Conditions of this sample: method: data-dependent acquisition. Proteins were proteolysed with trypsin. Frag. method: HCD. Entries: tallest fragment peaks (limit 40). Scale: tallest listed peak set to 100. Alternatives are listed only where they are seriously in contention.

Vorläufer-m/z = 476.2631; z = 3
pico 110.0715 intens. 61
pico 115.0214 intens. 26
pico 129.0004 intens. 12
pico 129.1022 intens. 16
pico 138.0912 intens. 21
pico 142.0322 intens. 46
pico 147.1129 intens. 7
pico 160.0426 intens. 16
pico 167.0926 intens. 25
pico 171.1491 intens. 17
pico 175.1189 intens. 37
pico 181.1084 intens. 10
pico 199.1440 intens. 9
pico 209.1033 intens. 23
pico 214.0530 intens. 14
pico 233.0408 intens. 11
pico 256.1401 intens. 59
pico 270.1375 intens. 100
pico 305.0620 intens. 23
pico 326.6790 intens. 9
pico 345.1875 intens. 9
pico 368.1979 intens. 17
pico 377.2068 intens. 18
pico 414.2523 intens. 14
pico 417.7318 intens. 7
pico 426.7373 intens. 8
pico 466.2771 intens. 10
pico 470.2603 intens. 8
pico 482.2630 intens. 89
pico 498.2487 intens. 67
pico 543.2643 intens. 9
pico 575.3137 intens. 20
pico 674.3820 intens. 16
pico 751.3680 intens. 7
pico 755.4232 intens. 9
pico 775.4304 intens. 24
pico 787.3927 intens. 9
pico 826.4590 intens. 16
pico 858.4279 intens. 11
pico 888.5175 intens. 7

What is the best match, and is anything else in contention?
{"RTSH(cam)ITVVVSDR": 0.85}

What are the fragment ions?
270.1375 b4²⁺, 110.0715 H immonium, 175.1189 y1, 775.4304 y7, 575.3137 y5, 377.2068 b6²⁺, 368.1979 b6-H2O²⁺, 674.3820 y6, 345.1875 b3, 326.6790 b5²⁺, 426.7373 b7²⁺, 470.2603 precursor-H2O³⁺, 888.5175 y8, 417.7318 b7-H2O²⁺